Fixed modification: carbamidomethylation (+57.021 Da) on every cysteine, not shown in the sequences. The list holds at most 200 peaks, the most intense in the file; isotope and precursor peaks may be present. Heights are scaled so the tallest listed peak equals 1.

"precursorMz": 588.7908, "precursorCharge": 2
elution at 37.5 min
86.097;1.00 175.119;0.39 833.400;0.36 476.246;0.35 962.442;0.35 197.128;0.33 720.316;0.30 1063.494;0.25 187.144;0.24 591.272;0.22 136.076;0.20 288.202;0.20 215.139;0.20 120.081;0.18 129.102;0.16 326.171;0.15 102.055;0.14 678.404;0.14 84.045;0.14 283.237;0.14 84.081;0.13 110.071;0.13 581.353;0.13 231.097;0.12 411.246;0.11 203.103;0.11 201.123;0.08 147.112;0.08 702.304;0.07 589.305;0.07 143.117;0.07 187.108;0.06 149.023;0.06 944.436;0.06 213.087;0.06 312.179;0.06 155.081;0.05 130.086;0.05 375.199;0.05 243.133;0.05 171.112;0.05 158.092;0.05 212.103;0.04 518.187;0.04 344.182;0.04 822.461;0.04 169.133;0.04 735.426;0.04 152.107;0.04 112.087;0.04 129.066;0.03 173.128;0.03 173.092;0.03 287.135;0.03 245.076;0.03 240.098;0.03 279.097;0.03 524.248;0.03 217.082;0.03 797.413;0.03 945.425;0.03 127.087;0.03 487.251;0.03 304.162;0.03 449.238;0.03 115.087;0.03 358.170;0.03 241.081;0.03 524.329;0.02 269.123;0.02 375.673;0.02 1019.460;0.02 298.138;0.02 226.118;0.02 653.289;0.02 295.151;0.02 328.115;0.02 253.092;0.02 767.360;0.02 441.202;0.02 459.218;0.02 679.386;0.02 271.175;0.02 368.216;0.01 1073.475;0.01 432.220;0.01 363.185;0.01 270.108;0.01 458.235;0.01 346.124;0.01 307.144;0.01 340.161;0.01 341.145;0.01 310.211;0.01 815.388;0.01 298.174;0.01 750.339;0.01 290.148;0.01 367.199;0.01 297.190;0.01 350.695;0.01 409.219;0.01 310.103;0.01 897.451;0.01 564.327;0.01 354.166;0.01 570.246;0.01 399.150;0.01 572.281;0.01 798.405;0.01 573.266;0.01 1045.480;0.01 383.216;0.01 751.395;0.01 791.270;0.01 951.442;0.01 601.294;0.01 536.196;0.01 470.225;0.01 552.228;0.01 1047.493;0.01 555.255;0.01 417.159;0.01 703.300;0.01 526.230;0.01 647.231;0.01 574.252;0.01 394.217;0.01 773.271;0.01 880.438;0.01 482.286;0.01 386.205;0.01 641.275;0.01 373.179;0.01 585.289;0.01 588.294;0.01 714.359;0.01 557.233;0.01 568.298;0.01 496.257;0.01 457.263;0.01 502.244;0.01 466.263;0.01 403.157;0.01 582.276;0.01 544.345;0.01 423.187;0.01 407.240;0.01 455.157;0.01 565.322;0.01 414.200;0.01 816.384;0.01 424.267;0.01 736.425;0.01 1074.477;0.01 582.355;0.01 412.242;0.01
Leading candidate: ITELEDTAER
Estimated probability: 0.99
Formula: C48H81N13O21
Precursor error: +0.0 ppm
Explained intensity: 62%
Backbone bonds with an ion: 9 of 9
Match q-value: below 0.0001
Neutral mass: 1175.567 Da
Order not shown by the fragments: none
Ion assignments:
86.097  imm(L/I)
175.119  y1
833.400  y7
476.246  y4
962.442  y8
197.128  b2-H2O
720.316  y6
1063.494  y9
187.144  a2
591.272  y5
215.139  b2
326.171  b3-H2O
102.055  imm(E)
84.045  imm(E-H2O)
231.097  int. TE
203.103  int. TE-CO
702.304  y6-H2O
944.436  y8-H2O
213.087  int. TE-H2O
155.081  int. TA-H2O
375.199  y3
243.133  int. EL
158.092  y1-NH3
344.182  b3
112.087  imm(R-NH3)
173.092  int. TA
287.135  y2-NH3
245.076  int. ED
217.082  int. DT
945.425  y8-NH3
304.162  y2
358.170  y3-NH3
328.115  int. EDT-H2O
459.218  y4-NH3
458.235  y4-H2O
346.124  int. EDT
815.388  y7-H2O
573.266  y5-H2O
1045.480  y9-H2O
417.159  int. EDTA
574.252  y5-NH3
568.298  b5-H2O
457.263  b4
816.384  y7-H2O 13C

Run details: Biological source: Schistosoma mansoni. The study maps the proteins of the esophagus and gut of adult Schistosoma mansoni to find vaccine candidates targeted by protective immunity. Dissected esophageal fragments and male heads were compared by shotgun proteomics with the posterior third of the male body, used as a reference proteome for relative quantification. The sample: material: male head; time: adult, 45 days after mouse infection; sex: male. Digested with trypsin.